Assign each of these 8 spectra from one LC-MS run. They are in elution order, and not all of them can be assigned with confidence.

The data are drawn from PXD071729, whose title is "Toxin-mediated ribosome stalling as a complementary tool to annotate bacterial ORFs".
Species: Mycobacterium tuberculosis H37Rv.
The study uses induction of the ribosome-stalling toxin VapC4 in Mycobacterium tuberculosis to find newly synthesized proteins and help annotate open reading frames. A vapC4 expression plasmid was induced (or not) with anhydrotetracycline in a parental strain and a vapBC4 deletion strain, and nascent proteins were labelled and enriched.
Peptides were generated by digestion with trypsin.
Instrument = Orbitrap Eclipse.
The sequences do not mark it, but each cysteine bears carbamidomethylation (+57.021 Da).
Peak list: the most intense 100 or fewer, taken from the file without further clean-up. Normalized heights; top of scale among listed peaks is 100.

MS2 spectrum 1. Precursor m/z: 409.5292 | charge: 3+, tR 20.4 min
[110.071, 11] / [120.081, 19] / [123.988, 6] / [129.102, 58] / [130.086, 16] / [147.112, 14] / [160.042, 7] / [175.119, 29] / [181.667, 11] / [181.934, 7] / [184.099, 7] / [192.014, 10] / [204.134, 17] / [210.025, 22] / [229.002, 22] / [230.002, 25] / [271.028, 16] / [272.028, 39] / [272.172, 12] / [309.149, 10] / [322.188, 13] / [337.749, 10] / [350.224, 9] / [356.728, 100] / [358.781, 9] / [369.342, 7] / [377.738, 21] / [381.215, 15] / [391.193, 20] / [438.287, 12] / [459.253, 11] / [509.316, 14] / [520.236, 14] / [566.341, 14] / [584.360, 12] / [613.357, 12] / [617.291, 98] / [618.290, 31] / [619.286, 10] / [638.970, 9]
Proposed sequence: unassigned

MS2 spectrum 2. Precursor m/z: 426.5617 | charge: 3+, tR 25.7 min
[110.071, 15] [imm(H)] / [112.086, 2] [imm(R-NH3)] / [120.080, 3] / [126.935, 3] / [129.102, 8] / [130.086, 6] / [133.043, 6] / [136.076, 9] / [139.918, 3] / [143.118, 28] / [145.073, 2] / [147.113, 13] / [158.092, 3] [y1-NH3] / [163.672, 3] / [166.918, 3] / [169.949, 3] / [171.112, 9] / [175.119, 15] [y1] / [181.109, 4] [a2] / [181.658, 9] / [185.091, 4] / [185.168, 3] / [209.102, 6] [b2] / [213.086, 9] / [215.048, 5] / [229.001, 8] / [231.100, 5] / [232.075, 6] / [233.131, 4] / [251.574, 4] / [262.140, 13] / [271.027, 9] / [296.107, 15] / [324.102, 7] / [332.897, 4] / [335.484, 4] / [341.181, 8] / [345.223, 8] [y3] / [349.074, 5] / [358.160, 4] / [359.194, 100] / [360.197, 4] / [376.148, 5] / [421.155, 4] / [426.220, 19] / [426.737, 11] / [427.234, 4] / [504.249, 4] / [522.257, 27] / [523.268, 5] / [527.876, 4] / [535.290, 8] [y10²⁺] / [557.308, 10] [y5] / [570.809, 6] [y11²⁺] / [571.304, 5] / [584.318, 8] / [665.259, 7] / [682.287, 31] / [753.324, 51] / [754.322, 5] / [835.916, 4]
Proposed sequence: HAAAVRDPDAVR [0.75]

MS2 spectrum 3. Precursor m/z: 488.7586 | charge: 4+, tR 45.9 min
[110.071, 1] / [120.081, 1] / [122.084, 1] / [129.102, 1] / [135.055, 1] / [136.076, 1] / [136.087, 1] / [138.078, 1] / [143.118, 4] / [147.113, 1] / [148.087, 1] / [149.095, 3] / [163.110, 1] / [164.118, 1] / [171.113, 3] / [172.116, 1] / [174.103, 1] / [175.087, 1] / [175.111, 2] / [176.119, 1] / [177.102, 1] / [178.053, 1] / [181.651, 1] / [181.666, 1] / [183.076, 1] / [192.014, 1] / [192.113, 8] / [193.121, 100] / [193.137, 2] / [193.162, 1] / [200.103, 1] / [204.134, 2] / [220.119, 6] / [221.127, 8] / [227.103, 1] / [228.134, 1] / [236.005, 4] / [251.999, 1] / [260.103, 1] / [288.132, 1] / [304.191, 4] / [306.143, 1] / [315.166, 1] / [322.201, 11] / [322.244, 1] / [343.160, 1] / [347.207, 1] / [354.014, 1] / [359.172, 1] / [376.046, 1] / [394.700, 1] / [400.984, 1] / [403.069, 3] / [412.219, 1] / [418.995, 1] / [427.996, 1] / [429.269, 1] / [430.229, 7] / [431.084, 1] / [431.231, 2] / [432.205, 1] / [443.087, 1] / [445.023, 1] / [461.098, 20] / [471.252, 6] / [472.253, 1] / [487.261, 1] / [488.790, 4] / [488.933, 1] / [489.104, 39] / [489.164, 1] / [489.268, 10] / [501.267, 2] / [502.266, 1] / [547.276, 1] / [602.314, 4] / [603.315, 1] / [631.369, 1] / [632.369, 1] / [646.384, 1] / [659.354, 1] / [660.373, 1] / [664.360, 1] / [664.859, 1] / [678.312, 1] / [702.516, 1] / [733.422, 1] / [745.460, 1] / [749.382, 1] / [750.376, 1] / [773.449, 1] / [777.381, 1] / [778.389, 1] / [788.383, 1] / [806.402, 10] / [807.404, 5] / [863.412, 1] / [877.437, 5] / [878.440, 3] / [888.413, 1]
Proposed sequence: no peptide assigned

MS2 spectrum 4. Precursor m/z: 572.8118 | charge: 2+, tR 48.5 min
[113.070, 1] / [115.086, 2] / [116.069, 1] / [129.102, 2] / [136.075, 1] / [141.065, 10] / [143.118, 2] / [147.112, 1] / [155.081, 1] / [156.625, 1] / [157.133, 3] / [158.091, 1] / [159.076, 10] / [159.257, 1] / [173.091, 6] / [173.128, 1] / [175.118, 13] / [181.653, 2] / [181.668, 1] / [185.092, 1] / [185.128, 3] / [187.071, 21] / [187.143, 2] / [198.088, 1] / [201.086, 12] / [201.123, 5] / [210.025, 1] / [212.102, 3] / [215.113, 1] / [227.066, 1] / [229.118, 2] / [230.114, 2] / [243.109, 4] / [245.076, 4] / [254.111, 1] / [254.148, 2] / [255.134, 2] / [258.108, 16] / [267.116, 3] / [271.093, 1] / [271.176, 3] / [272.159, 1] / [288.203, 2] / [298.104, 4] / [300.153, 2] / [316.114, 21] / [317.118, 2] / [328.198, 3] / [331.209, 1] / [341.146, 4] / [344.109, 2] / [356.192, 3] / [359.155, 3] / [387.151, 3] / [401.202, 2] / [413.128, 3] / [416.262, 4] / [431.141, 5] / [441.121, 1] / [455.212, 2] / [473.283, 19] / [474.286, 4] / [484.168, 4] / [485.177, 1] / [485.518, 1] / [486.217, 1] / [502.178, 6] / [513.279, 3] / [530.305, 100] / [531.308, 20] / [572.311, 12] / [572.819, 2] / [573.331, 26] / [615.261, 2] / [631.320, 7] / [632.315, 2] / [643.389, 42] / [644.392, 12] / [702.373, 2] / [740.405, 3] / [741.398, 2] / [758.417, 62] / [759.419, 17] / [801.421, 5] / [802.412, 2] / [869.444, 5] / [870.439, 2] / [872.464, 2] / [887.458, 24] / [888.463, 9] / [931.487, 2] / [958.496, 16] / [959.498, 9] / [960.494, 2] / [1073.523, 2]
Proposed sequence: no peptide assigned
A peptide near this m/z would explain some peaks: ADAEDLGGGAIR (2+), giving 175.118: y1; 187.071: b2; 258.108: b3; 288.203: y2; 387.151: b4; 416.262: y4; 473.283: y5; 502.178: b5; 530.305: y6; 615.261: b6; 643.389: y7; 758.417: y8; 887.458: y9; 958.496: y10; 1073.523: y11

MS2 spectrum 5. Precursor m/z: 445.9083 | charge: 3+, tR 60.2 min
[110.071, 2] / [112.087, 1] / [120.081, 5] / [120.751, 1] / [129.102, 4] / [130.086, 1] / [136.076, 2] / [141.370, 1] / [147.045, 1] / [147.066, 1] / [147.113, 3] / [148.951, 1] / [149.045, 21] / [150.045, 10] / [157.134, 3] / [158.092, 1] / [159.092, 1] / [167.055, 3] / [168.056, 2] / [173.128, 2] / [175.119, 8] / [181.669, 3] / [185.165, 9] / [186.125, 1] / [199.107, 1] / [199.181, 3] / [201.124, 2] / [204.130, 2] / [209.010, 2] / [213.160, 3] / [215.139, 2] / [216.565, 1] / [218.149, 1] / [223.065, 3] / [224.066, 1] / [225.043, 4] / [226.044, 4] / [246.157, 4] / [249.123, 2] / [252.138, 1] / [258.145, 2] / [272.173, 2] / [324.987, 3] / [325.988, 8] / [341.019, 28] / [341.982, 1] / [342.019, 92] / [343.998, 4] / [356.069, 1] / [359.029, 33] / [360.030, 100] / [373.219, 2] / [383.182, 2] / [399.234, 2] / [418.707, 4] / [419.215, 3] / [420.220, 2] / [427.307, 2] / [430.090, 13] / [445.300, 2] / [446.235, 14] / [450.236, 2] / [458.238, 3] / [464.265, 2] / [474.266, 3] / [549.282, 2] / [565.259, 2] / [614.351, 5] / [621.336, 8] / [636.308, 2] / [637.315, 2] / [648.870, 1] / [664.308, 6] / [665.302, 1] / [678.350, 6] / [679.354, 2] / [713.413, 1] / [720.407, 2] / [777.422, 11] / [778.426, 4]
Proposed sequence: no confident match

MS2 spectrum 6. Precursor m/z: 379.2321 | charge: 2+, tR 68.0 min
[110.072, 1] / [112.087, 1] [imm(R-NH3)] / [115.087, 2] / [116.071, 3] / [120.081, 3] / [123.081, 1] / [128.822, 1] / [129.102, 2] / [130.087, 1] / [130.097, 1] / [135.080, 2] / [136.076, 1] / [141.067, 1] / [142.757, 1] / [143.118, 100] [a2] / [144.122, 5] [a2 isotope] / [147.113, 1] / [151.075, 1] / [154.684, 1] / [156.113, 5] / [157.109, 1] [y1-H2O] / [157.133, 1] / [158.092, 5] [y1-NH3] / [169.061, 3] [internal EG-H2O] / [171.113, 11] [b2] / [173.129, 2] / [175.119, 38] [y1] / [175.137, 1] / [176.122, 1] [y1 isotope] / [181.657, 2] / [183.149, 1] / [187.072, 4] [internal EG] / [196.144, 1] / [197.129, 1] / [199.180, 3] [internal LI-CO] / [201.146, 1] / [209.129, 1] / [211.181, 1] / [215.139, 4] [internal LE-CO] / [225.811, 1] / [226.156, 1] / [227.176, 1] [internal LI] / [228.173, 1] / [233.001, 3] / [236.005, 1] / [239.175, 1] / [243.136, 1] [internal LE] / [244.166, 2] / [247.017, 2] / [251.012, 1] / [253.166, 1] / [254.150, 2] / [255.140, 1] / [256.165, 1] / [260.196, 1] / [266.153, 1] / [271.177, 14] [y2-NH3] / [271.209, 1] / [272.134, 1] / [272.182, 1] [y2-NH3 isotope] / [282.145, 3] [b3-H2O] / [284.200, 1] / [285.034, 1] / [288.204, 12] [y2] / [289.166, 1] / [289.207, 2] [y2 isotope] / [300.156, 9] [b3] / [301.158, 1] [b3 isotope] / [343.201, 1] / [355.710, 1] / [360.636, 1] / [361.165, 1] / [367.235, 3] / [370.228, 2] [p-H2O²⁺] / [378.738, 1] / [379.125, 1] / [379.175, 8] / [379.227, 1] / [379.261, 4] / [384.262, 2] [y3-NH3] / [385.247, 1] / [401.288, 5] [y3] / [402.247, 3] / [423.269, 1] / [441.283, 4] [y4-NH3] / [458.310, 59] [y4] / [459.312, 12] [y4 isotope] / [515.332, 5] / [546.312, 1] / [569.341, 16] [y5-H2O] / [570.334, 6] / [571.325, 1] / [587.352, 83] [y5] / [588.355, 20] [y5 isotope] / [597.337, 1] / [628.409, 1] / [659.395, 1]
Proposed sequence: GLEGLIR [0.80]

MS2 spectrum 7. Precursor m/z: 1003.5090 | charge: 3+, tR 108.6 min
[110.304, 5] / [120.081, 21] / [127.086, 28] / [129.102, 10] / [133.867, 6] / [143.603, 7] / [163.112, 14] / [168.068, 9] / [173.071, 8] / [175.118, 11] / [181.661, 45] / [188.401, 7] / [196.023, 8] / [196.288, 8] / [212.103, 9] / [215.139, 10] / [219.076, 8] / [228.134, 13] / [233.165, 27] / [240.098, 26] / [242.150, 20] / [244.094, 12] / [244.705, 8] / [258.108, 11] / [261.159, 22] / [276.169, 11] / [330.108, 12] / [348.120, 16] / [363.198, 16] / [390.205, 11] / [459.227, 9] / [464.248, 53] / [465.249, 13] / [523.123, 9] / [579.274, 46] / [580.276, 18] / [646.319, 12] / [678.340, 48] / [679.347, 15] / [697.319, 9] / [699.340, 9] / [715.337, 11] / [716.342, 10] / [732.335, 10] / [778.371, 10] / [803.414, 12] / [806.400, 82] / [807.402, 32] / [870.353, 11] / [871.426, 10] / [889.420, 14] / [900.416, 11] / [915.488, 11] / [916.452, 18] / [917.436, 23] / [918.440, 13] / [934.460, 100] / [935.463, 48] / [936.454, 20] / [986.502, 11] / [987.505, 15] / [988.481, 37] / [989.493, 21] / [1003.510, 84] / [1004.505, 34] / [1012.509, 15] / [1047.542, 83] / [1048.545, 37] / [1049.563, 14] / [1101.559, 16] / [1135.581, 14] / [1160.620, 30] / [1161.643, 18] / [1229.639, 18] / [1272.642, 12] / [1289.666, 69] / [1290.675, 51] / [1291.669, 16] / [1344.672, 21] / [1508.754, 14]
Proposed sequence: none found

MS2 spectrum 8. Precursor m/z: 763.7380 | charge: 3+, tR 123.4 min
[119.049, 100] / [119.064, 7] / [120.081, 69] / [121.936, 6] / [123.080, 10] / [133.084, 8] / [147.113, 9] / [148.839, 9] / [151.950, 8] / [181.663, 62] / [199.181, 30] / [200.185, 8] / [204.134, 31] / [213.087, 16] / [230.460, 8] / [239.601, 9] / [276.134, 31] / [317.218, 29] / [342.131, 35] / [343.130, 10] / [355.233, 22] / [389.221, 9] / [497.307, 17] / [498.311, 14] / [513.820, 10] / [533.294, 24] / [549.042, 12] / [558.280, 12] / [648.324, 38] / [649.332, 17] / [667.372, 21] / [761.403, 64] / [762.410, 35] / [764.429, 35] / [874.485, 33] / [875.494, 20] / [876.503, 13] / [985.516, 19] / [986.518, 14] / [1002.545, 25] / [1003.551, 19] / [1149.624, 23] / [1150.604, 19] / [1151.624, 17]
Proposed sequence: no reliable match
A peptide near this m/z would explain some peaks: LIQAASTPDEIFQLIDSELGK (3+), giving 147.113: y1; 204.134: y2; 317.218: y3; 355.233: b3; 497.307: b5; 533.294: y5; 648.324: y6; 761.403: y7; 874.485: y8; 1002.545: y9